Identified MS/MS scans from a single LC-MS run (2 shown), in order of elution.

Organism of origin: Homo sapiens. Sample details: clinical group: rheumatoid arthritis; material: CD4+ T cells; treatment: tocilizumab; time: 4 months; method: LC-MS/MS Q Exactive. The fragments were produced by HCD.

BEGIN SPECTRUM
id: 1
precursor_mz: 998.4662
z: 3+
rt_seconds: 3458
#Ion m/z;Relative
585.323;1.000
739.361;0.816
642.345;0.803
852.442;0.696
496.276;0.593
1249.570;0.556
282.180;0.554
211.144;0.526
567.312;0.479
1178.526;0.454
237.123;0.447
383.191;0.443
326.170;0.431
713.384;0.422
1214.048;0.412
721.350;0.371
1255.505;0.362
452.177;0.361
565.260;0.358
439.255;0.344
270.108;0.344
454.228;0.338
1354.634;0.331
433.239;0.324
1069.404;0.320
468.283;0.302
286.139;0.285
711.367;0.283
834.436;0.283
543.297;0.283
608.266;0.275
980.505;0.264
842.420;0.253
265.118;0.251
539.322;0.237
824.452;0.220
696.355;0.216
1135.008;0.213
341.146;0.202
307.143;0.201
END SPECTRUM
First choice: DGLPLAASMQEDEQSGRDLQQYQSQAK (prob. 90%)
Modifications: none
Protein's organism: Homo sapiens
Precursor neutral mass: 2992.377 Da
Fragment annotation: 496.28 b5; 1249.57 y22^2+; 282.18 int. PLA; 567.31 b6; 1178.53 y20^2+; 383.19 b4; 1214.05 y21^2+; 1354.63 y24^2+; 433.24 y4; 468.28 a5; 286.14 b3; 711.37 y12^2+; 543.30 y5-H2O; 539.32 a6; 1135.01 y19^2+

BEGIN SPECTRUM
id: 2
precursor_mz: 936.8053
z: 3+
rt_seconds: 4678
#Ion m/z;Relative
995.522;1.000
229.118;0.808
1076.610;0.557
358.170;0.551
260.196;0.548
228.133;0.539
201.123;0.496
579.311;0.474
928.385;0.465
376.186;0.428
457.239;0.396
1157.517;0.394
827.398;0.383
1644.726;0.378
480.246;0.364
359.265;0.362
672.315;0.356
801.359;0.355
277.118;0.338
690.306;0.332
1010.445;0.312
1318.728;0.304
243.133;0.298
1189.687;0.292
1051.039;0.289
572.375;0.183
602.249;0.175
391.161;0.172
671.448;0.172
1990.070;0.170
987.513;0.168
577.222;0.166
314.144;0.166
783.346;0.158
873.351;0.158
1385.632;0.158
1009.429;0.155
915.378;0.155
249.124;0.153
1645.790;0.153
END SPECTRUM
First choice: LDFENAQPTESEKEIYNQVNVVLK picked at isotope +1 (prob. 90%)
Modifications: none
Protein's organism: Homo sapiens
Precursor neutral mass: 2807.394 Da (M+1 peak)
Fragment annotation: 995.52 y17^2+; 229.12 b2; 1076.61 y9; 358.17 b3-H2O; 260.20 y2; 228.13 int. QV; 201.12 a2; 376.19 b3; 359.27 y3; 672.32 int. PTESEK; 801.36 b14-NH3^2+; 277.12 int. FE; 690.31 b6; 1318.73 y11; 243.13 int. EI; 1189.69 y10; 1051.04 y18-NH3^2+; 572.38 y5; 602.25 b5-NH3; 391.16 int. FEN; 671.45 y6; 1990.07 y17; 314.14 int. NAQ; 249.12 int. FE-CO